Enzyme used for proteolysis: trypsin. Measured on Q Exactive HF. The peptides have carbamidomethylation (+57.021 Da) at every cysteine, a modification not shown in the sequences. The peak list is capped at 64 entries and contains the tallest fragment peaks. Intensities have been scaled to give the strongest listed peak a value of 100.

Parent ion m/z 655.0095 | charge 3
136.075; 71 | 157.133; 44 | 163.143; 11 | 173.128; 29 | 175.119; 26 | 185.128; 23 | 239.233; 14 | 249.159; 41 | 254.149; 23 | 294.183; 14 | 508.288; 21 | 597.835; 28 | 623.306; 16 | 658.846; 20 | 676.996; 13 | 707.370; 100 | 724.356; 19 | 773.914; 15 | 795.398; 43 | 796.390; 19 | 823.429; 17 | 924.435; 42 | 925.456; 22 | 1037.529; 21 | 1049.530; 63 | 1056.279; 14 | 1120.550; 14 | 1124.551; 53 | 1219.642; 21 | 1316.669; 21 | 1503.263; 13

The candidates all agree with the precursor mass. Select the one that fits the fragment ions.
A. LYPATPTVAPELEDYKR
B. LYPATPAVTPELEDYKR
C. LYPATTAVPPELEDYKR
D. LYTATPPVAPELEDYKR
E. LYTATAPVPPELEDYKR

The answer is D. How many b and y ions does each candidate match? 7 for A, 5 for B, 7 for C, 9 for D and 5 for E.

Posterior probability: 99%
Ion assignments: 136.075 Imm-Y; 175.119 y(1); 249.159 a(2); 658.846 y(11)^2; 707.370 y(12)^2; 823.429 y(6); 925.456 y(16)^2; 1049.530 y(8); 1120.550 y(9); 1219.642 y(10); 1316.669 y(11)